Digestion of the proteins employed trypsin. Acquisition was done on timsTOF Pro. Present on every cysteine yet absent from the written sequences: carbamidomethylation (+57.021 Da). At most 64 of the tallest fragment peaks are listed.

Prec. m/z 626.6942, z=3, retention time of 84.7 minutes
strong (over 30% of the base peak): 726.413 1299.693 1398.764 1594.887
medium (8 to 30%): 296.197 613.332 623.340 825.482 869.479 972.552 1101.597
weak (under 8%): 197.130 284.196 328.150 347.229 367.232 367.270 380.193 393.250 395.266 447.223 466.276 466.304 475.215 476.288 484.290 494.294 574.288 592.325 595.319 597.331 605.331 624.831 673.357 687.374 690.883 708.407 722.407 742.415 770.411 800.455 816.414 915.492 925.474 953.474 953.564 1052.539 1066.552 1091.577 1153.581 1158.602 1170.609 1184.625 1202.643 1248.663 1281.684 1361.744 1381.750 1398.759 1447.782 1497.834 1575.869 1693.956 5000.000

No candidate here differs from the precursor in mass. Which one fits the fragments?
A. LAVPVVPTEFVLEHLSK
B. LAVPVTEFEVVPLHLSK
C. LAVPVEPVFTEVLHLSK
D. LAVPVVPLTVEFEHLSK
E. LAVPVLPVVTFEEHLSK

Candidate A.

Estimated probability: 99%
Fragment annotation:
VP internal: 197.130
b3+: 284.196
VPV internal: 296.197
PTE internal: 328.150
y3+: 347.229
AVPV internal: 367.232
LEH internal: 380.193
PVVP internal: 393.250
VPVV internal: 395.266
y4-H2O+: 466.276
y4+: 484.290
PVVPT internal: 494.294
PTEFV internal: 574.288
y5-H2O+: 595.319
y5+: 613.332
PVVPTE internal: 623.340
PTEFVL internal: 687.374
y12-H2O++: 690.883
y6-H2O+: 708.407
y6+: 726.413
y7+: 825.482
y8+: 972.552
y9+: 1101.597
y10-H2O+: 1184.625
y10+: 1202.643
y11-H2O+: 1281.684
y11+: 1299.693
y12-NH3+: 1381.750
y12+: 1398.764
y13+: 1497.834
y14+: 1594.887
y15+: 1693.956